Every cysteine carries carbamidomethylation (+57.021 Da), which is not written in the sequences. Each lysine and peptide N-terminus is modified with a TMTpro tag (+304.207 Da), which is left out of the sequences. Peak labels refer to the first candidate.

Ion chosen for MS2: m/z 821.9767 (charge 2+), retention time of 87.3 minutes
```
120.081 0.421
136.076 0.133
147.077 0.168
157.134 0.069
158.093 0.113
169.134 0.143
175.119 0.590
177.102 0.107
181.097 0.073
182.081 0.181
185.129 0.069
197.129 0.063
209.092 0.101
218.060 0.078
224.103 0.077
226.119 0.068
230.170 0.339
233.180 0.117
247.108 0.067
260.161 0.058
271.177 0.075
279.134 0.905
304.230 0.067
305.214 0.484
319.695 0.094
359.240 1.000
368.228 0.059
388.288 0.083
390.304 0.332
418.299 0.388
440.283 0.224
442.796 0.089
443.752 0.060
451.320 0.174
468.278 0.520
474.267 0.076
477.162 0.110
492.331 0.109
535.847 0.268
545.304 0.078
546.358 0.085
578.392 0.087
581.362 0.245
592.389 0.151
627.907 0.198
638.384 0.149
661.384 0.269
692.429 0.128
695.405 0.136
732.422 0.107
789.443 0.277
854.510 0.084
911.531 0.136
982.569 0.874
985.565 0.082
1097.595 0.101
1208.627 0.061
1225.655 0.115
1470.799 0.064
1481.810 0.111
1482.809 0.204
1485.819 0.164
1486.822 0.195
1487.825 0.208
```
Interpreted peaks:
175.12	y(1)
359.24	y(3)
474.27	y(4)
545.30	y(5)
854.51	y(8)
911.53	y(9)
982.57	y(10)
1097.60	y(11)
1225.66	y(12)
418.30	b(1)
546.36	b(2)
661.38	b(3)
732.42	b(4)
789.44	b(5)
985.57	b(7)
158.09	y(1)-NH3
271.18	y(2)-NH3
1208.63	y(12)-NH3
390.30	a(1)
226.12	internal-AGP
305.21	whole tag
ID: IQDAGPVLADALR
Probability: 99%
Mass error: +0.8 ppm
Protein: Hydroxyacid-oxoacid transhydrogenase, mitochondrial (Adhfe1, Q4QQW3)
Species: Rattus norvegicus
Precursor neutral mass: 1641.939 Da

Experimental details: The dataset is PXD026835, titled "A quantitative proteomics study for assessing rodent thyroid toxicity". This sample is of Rattus norvegicus origin. Recorded for this sample: strain: Wistar (RjHan:WI), male; material: liver; fraction: 1. Peptides were produced with trypsin as the protease. The instrument was Q Exactive HF, and the fragmentation method was HCD.